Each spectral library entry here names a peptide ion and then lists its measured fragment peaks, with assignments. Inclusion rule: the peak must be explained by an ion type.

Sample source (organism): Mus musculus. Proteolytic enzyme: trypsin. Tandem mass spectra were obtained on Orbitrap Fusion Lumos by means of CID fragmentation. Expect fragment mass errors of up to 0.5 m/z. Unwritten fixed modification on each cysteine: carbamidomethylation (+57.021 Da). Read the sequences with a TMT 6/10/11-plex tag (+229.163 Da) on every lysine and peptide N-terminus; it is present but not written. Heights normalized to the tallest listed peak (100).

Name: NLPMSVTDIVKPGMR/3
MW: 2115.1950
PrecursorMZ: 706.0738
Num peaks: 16
344.24 14 b1
429.27 6 a2
457.36 24 b2
458.44 6 b2 13C
460.13 17 y4
515.63 100 y7^2
685.19 9 b4
700.33 11 precursor-H2O^3
754.23 6 b5-H2O
817.42 6 y5
829.33 44 b11^2
887.32 10 y14^2
916.41 9 y6
917.36 6 y6 13C
971.65 14 b14^2
1087.51 18 b8
Match probability: 0.99